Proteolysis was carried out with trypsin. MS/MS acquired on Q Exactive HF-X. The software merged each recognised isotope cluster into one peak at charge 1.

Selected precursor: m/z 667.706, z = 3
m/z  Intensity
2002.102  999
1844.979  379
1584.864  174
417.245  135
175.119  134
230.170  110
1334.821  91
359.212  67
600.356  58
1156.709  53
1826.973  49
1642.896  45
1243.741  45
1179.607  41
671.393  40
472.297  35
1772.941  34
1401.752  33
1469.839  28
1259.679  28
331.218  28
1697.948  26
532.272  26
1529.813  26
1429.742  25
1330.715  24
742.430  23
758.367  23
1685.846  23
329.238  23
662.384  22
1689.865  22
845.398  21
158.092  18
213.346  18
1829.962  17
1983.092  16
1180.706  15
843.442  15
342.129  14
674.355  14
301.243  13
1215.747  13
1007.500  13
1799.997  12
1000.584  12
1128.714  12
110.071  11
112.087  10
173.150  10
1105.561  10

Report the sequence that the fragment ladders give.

The precursor appears at m/z 667.706 with charge 3+; its neutral mass is 2000.096 Da.

y fragments, read from the C-terminus, starting with one water and one proton (19.018):
y1 175.119: +156.101 = R
y3 417.245: +242.126 = a gap consistent with E + L/I
y4 532.272: +115.027 = D
y6 758.367: +226.095 = a gap consistent with E + P
y7 845.398: +87.031 = S
y9 1259.679: +414.281 = a gap consistent with G + K(+229.16)
y10 1330.715: +71.036 = A
y11 1401.752: +71.037 = A
y12 1529.813: +128.061 = Q
y13 1642.896: +113.083 = L/I
Whole peptide (MH+) minus the last y ion: 358.21 = E with the terminal +229.16

Stepping through the b ions from the N-terminus, beginning from a proton (1.007):
b1 359.212: +358.205 = E with the terminal +229.16
b2 472.297: +113.085 = L/I
b3 600.356: +128.059 = Q
b4 671.393: +71.037 = A
b5 742.430: +71.037 = A
b7 1156.709: +414.279 = a gap consistent with G + K(+229.16)
b8 1243.741: +87.032 = S
b10 1469.839: +226.098 = a gap consistent with E + P
b11 1584.864: +115.025 = D
b12 1697.948: +113.084 = L/I
Between the last b ion and the whole peptide (MH+ - H2O): 285.14 = a gap consistent with E + R, or V + W

The complement of y 175.119 lies 129.04 from b 1697.948: E

Result: (tmt)-ELQAA[414.279]S[226.098]DLER, incomplete where a mass is shown. L = Leu or Ile.

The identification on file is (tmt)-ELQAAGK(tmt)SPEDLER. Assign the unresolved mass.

- GK(tmt): calculated 414.279, observed 414.279
- PE: calculated 226.095, observed 226.098
The peptide's calculated mass is 2000.094 Da.

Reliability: 0.99
Fragment ions: 112.087 [imm R-NH3], 158.092 [y1-NH3+], 175.119 [y1+], 230.170 [tag ion], 331.218 [a1+], 342.129 [PED internal], 359.212 [b1+], 417.245 [y3+], 472.297 [b2+], 532.272 [y4+], 600.356 [b3+], 662.384 [b9-NH3++], 671.393 [b4+], 742.430 [b5+], 758.367 [y6+], 845.398 [y7+], 1128.714 [a7+], 1156.709 [b7+], 1215.747 [a8+], 1243.741 [b8+], 1259.679 [y9+], 1330.715 [y10+], 1401.752 [y11+], 1469.839 [b10+], 1529.813 [y12+], 1584.864 [b11+], 1642.896 [y13+], 1697.948 [b12+]